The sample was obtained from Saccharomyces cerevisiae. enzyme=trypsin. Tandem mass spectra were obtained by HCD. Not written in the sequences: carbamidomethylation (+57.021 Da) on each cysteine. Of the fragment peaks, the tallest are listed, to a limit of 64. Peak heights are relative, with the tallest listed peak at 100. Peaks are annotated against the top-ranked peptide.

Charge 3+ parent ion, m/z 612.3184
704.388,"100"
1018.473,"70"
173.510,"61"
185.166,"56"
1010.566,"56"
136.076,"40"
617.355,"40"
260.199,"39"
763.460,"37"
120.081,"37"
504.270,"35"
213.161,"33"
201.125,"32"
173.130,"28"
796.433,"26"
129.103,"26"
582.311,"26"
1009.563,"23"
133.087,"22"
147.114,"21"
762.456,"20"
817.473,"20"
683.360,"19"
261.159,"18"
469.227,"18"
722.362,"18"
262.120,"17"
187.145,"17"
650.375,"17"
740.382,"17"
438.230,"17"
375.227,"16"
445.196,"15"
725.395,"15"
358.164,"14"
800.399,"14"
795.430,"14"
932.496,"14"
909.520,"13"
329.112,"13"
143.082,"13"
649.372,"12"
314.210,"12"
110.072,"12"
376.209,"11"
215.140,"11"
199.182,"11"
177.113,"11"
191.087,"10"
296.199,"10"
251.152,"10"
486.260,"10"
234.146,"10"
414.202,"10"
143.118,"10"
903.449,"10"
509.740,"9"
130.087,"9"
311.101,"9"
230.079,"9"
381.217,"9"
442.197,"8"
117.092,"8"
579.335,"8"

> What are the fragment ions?
y1 147.114, y2 260.199, y3 375.227, y4 504.270, y5 617.355, y6 704.388, y7 817.473, y8 932.496, b4 469.227, b5 582.311, b6 683.360, b7 740.382, b8 903.449, b9 1018.473, b9^2 509.740, y1-18 129.103, y1-17 130.087, y4-18 486.260, a2 191.087, int. LS-28 173.130, int. LT-28 187.145, int. LS 201.125, int. LT 215.140, int. LH 251.152, int. LSI-18 296.199, int. LSI 314.210, int. IED 358.164, int. SIED 445.196, imm H 110.072, imm Y 136.076

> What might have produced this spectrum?
SMLHLTGYDLSIEDLK (prob. 99%)

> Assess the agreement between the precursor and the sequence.
By calculation the m/z is 612.3134, which means an error of +8.2 ppm.

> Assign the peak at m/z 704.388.
The ion y6 gives the peak at m/z 704.388; it corresponds to the last 6 residues (SIEDLK), charge 1+.